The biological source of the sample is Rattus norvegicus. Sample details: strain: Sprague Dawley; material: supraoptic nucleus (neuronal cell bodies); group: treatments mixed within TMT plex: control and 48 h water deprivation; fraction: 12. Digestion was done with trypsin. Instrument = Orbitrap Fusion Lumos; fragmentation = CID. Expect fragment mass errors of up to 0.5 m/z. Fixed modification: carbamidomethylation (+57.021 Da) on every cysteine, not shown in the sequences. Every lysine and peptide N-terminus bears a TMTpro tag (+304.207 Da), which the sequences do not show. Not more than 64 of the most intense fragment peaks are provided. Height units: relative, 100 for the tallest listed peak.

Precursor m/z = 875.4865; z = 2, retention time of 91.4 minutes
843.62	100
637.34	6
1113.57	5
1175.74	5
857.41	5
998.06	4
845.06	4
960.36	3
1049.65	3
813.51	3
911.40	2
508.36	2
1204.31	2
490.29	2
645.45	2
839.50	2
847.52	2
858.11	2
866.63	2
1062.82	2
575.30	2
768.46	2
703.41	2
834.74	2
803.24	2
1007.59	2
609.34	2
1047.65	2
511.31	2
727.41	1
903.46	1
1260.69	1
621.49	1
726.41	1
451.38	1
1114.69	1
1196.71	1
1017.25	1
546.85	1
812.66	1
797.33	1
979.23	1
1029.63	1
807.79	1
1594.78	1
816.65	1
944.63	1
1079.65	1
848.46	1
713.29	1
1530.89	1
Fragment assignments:
490.29 b2+
575.30 y5+
637.34 b3+
847.52 b5+
848.46 b5+ iso1
1047.65 b7+
1113.57 y10+
1114.69 y10+ iso1
1175.74 b8+
Rank 1: GQFPLSIQPM[+15.9949]GVR
P(correct): 0.99
PTMs: oxidation on M10
Molecular formula: C72[13C]7H129N19[15N]2O21S
Explained intensity: 13%
Backbone bonds with an ion: 5 of 12
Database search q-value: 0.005
Species: Rattus norvegicus
Measured neutral mass: 1748.958 Da